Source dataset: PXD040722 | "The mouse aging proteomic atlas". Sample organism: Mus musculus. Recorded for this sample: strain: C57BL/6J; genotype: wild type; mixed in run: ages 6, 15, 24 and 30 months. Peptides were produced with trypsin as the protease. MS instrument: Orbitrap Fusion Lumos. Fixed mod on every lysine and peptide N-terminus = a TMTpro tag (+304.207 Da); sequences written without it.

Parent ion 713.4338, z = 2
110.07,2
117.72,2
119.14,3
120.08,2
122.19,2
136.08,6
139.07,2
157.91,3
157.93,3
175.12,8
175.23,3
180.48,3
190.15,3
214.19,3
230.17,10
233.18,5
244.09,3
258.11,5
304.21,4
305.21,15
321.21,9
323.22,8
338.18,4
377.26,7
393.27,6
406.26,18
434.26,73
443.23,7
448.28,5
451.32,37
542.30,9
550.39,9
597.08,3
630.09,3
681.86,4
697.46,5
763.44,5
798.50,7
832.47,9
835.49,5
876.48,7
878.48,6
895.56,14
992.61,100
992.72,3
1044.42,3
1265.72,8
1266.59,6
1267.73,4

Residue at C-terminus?
That is lysine (K).

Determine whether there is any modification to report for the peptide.
No.

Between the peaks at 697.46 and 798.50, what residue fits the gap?
The observed gap, 101.04, agrees with the residue mass of threonine (T), 101.05.

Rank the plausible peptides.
{"EPPTFVK": 0.99}

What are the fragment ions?
y1 +K at 451.32, y2 +V at 550.39, y3 +F at 697.46, y4 +T at 798.50, y5 +P at 895.56, y5^2 at 448.28, y6 +P at 992.61, b1 +E at 434.26, b5 at 876.48, a1 at 406.26, internal-PPTF at 443.23, internal-PPTFV at 542.30, imm(F) at 120.08, whole tag at 305.21